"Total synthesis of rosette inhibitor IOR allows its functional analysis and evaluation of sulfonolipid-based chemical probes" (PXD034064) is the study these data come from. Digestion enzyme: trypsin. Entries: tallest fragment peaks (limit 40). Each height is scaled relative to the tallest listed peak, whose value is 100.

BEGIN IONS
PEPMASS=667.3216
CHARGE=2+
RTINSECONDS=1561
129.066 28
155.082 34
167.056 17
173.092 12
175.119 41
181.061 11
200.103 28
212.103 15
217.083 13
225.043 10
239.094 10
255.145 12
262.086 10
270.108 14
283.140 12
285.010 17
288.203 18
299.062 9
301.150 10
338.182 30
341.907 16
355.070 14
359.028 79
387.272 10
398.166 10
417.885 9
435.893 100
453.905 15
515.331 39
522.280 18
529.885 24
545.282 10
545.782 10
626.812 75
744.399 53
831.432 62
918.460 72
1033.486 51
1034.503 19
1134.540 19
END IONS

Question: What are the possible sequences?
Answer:
* AGATN[Deamidated]SSGGDQVIR, 99%

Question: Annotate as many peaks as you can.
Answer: y9 at 918.460, y8 at 831.432, y7 at 744.399, y10 at 1033.486, y1 at 175.119, y4 at 515.331, int AT-H2O at 155.082, b2 at 129.066, b3 at 200.103, y11 at 1134.540, y2 at 288.203, int TN[Deamidated] at 217.083, int AT at 173.092, b4-H2O at 283.140, y3 at 387.272, b4 at 301.150, b5-H2O at 398.166

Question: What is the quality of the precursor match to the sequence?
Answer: m/z (calc) = 667.3208; error = +1.3 ppm.

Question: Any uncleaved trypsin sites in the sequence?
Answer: Count: 0.